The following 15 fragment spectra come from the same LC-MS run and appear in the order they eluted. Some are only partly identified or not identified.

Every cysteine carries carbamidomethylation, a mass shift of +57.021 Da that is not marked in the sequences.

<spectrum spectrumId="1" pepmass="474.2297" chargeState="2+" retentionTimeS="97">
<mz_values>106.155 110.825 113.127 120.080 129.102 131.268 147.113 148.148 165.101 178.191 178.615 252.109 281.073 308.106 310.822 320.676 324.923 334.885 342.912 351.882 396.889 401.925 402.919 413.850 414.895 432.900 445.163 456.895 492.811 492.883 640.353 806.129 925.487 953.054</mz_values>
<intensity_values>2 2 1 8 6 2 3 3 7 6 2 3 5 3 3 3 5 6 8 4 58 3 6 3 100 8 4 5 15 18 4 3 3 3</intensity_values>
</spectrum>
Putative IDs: unidentified
Precursor neutral mass: 946.445 Da

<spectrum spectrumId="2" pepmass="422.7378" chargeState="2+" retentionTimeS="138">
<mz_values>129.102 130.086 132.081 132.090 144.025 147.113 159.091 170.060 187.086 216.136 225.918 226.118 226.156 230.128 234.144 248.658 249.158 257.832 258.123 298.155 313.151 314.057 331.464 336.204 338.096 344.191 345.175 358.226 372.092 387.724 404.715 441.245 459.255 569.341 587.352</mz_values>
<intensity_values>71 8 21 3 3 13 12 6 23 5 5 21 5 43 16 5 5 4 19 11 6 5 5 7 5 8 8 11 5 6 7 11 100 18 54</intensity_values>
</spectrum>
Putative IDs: {"AWKPQSK": 0.70}
Precursor neutral mass: 843.461 Da
Labelled peaks: y4 (459.255) | y1-H2O (129.102) | y5 (587.352) | y4^2 (230.128) | int. PQ (226.118) | b2 (258.123) | y5-H2O (569.341) | y2 (234.144) | y1 (147.113) | imm W (159.091) | y4-H2O (441.245) | a3 (358.226) | y1-NH3 (130.086) | y3-H2O (344.191) | y3-NH3 (345.175) | int. PQS (313.151) | y2-H2O (216.136) | int. KP (226.156)

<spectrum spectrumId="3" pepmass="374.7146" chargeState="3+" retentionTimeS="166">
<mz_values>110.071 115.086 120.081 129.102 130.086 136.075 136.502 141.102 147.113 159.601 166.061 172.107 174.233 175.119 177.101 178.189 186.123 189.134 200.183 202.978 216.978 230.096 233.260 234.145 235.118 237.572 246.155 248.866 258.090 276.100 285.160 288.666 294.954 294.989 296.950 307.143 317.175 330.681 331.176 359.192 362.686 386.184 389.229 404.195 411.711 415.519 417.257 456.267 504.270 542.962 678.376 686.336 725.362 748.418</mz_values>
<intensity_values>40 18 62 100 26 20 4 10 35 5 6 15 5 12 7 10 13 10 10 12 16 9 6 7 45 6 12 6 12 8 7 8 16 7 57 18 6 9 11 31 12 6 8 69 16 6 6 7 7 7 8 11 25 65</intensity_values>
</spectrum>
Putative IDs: no peptide assigned
Precursor neutral mass: 1121.122 Da

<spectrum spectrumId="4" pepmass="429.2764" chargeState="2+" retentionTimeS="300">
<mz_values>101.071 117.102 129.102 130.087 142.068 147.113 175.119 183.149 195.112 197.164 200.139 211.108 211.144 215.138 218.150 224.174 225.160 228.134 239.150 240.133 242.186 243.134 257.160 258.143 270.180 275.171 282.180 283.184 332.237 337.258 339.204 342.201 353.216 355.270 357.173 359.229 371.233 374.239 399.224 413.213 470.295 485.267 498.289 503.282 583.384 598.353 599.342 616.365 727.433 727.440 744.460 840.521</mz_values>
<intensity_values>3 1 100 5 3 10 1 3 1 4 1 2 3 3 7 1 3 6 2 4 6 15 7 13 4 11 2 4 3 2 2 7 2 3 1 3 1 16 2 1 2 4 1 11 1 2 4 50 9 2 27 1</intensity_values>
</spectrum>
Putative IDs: {"LKLEVQK": 0.90}
Modifications: none
Calculated mass: 856.5382 Da
Explained intensity: 85%
Backbone bonds with an ion: 6 of 6
Precursor neutral mass: 856.538 Da
Residues whose order the peaks leave open: none
Labelled peaks: y1-H2O (129.102) | y5 (616.365) | y6 (744.460) | y3 (374.239) | int. LE (243.134) | y2-NH3 (258.143) | y4 (503.282) | y2 (275.171) | y1 (147.113) | y6-NH3 (727.433) | y2-H2O (257.160) | int. LEV (342.201) | b2 (242.186) | int. VQ (228.134) | y1-NH3 (130.087) | y4-H2O (485.267) | y5-NH3 (599.342) | b2-NH3 (225.160) | b3 (355.270) | int. LE-CO (215.138) | imm Q (101.071) | int. KLEV (470.295) | y5-H2O (598.353) | b3-H2O (337.258) | int. EVQ (357.173) | b5 (583.384) | int. VQ-CO (200.139) | b2-H2O (224.174)

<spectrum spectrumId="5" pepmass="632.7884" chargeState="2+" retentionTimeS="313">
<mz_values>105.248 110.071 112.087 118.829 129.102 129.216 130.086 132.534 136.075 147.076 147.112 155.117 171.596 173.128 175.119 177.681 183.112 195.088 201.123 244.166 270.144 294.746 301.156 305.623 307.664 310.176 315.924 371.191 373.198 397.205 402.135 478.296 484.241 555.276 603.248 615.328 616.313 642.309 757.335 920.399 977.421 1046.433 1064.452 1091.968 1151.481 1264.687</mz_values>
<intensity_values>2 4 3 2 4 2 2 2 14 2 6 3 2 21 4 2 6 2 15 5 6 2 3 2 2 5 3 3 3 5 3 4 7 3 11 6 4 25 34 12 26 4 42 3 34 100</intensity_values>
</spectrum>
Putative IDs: no reliable match
Precursor neutral mass: 1263.562 Da

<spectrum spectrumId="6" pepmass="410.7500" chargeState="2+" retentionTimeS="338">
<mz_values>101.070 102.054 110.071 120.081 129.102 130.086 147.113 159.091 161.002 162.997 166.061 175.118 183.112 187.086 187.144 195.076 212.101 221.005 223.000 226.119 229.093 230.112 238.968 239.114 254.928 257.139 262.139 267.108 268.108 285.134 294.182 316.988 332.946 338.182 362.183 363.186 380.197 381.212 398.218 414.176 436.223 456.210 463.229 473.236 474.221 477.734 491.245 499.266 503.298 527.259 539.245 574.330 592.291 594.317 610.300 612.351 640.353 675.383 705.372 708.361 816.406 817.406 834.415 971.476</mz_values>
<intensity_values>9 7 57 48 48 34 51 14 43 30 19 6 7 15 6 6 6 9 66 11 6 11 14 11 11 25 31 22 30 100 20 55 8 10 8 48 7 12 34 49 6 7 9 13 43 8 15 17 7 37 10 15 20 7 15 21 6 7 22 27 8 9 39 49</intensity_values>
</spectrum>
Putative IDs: no reliable match
Precursor neutral mass: 819.485 Da

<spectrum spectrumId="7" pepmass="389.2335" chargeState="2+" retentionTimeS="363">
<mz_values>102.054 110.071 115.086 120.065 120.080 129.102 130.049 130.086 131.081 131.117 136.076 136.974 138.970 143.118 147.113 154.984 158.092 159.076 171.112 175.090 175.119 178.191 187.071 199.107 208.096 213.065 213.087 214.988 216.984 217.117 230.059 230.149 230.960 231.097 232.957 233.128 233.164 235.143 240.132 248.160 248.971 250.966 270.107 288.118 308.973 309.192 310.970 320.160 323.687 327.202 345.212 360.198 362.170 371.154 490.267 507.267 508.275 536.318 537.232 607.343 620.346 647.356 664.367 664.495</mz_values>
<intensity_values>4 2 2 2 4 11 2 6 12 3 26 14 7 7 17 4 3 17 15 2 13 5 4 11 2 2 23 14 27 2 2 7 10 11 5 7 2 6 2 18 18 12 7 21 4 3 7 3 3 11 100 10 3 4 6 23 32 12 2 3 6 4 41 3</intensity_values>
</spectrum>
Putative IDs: none found
Precursor neutral mass: 776.452 Da

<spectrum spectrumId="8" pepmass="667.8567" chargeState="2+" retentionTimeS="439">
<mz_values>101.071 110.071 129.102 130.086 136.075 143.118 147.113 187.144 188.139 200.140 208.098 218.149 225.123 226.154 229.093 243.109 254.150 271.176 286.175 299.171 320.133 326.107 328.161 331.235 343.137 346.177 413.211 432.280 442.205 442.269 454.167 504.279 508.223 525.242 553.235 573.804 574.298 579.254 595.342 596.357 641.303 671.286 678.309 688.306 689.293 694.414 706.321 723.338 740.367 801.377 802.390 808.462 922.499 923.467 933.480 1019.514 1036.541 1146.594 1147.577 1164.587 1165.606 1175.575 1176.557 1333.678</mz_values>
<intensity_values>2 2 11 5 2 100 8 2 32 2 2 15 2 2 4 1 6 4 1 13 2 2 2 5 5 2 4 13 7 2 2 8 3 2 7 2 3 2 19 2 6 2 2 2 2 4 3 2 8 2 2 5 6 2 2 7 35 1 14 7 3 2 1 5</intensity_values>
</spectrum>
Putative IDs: unassigned
Precursor neutral mass: 1333.699 Da

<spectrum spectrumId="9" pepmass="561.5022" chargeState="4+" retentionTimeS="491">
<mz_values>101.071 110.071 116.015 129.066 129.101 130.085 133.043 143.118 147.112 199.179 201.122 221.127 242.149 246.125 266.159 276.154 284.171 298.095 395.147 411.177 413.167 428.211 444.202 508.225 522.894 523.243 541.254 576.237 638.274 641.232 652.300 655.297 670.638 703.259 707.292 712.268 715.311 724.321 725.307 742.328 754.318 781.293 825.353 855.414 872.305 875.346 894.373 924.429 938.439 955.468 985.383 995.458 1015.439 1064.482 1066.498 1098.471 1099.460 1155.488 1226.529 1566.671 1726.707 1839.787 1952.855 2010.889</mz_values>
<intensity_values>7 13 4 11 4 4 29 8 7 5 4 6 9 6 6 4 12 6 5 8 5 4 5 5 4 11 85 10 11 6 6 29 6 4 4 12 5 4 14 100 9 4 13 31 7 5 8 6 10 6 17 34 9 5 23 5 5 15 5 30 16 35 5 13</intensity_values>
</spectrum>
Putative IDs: unknown
Precursor neutral mass: 2241.980 Da

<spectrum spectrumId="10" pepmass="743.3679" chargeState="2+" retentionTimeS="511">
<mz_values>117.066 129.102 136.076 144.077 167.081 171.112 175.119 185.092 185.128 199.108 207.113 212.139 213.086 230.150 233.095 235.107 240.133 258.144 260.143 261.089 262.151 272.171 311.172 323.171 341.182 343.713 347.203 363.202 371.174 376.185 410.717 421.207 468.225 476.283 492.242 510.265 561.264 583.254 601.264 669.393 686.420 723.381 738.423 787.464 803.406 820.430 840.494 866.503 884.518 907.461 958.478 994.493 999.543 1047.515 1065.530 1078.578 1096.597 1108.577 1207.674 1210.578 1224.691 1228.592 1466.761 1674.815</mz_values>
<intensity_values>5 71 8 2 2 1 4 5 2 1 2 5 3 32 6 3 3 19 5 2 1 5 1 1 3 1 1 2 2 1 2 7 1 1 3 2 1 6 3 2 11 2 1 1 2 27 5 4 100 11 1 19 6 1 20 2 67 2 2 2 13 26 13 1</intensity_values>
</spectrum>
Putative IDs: no peptide assigned
Precursor neutral mass: 1484.721 Da

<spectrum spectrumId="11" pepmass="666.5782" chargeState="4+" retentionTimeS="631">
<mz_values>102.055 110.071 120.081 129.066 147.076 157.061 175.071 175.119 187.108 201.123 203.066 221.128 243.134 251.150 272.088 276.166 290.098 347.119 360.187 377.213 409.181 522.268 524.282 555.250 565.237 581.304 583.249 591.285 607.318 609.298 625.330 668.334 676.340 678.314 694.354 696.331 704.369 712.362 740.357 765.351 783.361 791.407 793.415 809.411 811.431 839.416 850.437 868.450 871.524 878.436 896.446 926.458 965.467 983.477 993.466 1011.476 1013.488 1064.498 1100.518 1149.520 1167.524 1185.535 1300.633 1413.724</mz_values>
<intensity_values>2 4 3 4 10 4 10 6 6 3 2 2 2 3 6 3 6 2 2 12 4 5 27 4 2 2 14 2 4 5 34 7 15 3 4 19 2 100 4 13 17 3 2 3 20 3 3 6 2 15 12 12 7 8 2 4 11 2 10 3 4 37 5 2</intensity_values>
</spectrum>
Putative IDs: no confident match
Precursor neutral mass: 2662.284 Da
Part of the spectrum fits: SSGDVHLSISSDVSTFTTR/3 at m/z 665.99, with b2 (175.071) | y1 (175.119) | y2 (276.166) | b4 (347.119) | y3 (377.213) | y4 (524.282) | b6 (583.249) | y5 (625.330) | b7 (696.331) | y6 (712.362) | b8 (783.361) | y7 (811.431) | b9 (896.446) | y8 (926.458) | b10 (983.477) | y9 (1013.488) | y10 (1100.518) | b12 (1185.535) | y12 (1300.633) | y13 (1413.724)

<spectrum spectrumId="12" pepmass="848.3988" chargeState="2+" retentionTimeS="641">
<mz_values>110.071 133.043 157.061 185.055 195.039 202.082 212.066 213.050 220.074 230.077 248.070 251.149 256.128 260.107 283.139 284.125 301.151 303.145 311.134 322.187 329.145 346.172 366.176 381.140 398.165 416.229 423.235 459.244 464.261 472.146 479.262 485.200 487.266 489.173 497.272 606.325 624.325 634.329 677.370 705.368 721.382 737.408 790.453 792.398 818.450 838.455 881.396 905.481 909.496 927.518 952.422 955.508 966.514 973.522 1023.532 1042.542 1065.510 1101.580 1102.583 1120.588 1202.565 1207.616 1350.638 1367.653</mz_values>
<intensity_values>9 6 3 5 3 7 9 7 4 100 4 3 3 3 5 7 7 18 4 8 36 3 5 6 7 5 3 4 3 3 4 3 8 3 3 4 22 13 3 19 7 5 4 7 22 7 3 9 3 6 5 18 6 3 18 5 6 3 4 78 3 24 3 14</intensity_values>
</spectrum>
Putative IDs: unknown
Precursor neutral mass: 1694.783 Da

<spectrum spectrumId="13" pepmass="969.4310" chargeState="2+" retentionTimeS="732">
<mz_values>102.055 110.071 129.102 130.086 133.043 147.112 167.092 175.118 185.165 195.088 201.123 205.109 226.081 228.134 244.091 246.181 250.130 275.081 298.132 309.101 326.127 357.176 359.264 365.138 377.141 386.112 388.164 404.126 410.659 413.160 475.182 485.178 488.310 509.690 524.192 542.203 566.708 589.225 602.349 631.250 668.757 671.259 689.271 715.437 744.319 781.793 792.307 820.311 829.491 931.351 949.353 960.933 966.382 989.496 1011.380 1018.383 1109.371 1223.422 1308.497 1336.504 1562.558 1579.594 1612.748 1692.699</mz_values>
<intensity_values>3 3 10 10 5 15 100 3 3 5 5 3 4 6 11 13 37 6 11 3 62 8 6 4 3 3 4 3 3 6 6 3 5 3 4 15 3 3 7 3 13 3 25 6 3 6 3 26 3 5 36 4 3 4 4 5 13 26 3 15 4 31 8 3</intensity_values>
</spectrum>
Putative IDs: unassigned
Precursor neutral mass: 1936.847 Da

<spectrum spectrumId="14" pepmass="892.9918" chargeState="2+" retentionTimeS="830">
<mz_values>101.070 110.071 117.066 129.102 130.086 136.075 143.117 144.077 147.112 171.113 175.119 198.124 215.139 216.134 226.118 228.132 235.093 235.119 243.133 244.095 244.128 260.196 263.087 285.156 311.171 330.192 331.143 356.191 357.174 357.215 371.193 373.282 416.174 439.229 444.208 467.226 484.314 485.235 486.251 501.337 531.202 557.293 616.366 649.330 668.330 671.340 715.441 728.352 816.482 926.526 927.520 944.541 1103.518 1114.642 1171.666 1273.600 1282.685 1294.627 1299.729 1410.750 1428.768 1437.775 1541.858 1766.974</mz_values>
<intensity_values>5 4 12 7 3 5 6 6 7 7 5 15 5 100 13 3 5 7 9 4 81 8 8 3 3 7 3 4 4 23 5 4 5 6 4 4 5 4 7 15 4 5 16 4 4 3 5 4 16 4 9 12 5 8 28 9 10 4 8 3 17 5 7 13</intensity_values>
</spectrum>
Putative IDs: no reliable match
Precursor neutral mass: 1783.969 Da

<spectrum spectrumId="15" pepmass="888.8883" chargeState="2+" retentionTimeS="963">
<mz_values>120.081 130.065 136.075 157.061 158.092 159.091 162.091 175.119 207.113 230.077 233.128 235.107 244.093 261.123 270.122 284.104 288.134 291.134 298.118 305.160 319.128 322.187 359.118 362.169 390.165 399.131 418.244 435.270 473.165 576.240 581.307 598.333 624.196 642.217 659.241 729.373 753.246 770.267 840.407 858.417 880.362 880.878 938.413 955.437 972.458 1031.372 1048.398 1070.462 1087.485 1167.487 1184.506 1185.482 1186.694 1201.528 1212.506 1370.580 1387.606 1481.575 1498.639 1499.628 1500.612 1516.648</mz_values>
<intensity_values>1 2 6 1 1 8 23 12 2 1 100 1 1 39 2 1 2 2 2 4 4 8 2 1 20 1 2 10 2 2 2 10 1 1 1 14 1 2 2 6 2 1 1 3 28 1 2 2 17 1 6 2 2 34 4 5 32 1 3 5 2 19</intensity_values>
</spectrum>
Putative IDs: no confident match
Precursor neutral mass: 1775.762 Da

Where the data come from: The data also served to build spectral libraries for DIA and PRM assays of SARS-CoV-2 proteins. The peptides come from proteins digested with trypsin. The instrument used was Orbitrap Fusion Lumos.